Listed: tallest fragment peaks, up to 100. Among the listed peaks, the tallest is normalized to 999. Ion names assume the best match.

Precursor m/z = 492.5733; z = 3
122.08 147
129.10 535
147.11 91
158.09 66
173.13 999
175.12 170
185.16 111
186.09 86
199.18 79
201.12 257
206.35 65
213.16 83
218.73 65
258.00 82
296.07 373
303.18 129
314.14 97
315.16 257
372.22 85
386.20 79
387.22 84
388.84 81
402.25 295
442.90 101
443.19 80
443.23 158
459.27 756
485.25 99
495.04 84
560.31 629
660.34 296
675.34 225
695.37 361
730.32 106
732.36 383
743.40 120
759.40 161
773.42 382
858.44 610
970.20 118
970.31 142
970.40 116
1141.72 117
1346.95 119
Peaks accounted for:
m/z 158.09: y1-NH3
m/z 173.13: a2
m/z 175.12: y1
m/z 186.09: int. NA
m/z 201.12: b2
m/z 303.18: y2
m/z 314.14: int. NAQ
m/z 315.16: b3
m/z 386.20: b4
m/z 402.25: y3
m/z 443.19: int. NAQE
m/z 459.27: y4
m/z 560.31: y5
m/z 675.34: y6
m/z 732.36: y7
Potential peptides:
1) SINAQETGDTGVQR [99%]
Modifications: none
Monoisotopic mass: 1474.7012 Da
Matched intensity: 48%
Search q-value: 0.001
Protein match: 26S protease regulatory subunit 7 (SS50377_18180, V6LF52)
Residues: 259-272
Neutral mass: 1474.698 Da
Order not shown by the fragments: S1-I2, Q5-T7

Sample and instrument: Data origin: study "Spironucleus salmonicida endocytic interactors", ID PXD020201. Sampled organism(s): Spironucleus salmonicida. The sample: extract: native anti-HA co-immunoprecipitation eluate. Proteins were subjected to digestion with trypsin. What were the spectra measured on? Orbitrap Fusion Lumos.